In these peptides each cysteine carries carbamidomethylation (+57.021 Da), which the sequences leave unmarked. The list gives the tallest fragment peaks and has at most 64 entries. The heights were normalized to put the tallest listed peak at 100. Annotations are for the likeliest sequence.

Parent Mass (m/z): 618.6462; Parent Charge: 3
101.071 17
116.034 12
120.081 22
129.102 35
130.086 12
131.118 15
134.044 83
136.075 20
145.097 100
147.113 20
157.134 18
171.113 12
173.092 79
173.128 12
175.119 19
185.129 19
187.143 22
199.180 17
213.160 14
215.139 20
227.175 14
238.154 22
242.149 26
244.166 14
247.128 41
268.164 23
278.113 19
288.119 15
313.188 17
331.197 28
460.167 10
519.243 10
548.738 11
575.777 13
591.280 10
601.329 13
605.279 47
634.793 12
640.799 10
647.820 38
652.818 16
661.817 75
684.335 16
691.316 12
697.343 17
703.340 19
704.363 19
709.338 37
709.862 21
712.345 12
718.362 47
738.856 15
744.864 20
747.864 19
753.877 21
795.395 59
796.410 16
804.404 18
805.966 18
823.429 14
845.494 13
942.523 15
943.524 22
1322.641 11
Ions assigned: 134.044 y1; 247.128 y2; 173.092 b2; 288.119 b3; 460.167 b5; 548.738 b11(2+); 605.279 b12(2+); 1322.641 b13; 661.817 b13(2+); 718.362 b14(2+); 753.877 b15(2+); 804.404 b16(2+); 116.034 y1-18; 652.818 b13-18(2+); 795.395 b16-18(2+); 145.097 a2; 157.134 internal IA-28; 185.129 internal IA; 187.143 internal TI-28; 199.180 internal LI-28; 215.139 internal TI; 227.175 internal LI; 242.149 internal QL; 101.071 Imm-Q
Hits:
- TADGDEGGKHQLIIATID 99%
Modifications: none | Formula: C78H128N22O30 | Precursor error: +0.1 ppm | Explained intensity: 53% | Backbone bonds with an ion: 10 of 17 | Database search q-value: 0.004 | From protein: 23 kDa subunit of oxygen evolving system of photosystem II (AXG93_3817s1310, A0A176W0G6) | Residues: 221-238 | Protein's organism: Marchantia polymorpha | Residues whose order the peaks leave open: T1-A2, G4-D5, E6-Q11

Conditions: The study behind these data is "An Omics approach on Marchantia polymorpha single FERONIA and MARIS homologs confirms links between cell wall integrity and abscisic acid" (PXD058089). The sample was taken from Marchantia polymorpha. Sample conditions: run type: fraction series; material: thallus with rhizoids; pooled conditions: Tak-1, Tak-2, Mpfer-1, Mpmri-1; extract: strong cation exchange fractionation; fraction: SCX fraction 6. Digestion of the proteins employed trypsin. Mass spectrometer Q Exactive Plus, fragmentation HCD.